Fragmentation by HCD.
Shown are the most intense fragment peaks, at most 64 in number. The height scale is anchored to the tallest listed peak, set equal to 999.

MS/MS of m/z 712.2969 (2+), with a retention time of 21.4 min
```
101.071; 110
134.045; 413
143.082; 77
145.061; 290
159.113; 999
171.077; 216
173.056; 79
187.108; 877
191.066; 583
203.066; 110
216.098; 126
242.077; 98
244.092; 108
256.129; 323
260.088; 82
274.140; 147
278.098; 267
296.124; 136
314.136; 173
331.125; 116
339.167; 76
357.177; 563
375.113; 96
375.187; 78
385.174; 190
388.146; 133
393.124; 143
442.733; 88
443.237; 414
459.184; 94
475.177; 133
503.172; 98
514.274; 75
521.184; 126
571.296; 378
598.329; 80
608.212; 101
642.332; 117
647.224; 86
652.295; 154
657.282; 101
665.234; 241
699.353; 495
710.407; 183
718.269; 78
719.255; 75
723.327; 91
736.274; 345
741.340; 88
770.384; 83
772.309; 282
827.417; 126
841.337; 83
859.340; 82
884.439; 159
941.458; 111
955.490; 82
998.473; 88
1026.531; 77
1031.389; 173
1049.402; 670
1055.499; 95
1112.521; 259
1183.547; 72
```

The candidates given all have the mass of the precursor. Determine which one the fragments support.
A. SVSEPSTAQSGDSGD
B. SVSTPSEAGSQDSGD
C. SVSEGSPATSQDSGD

Option B: SVSTPSEAGSQDSGD. Matched b and y ions per candidate: 8 for A, 12 for B and 8 for C.

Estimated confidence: firm, 99%
Marked peaks: 101.071 Q immonium, 134.045 y1, 145.061 internal-GS, 159.113 a2, 173.056 y2-H2O, 187.108 b2, 191.066 y2, 203.066 internal-DS, 216.098 internal-SQ, 244.092 internal-QD, 256.129 b3-H2O, 260.088 y3-H2O, 274.140 b3, 278.098 y3, 296.124 internal-PSE-H2O, 314.136 internal-PSE, 331.125 internal-SQD, 357.177 b4-H2O, 375.113 y4-H2O, 375.187 b4, 385.174 internal-PSEA, 388.146 internal-GSQD, 393.124 y4, 503.172 y5-H2O, 521.184 y5, 608.212 y6, 647.224 y7-H2O, 665.234 y7, 718.269 y8-H2O, 736.274 y8, 741.340 b8-H2O, 1031.389 y11-H2O, 1049.402 y11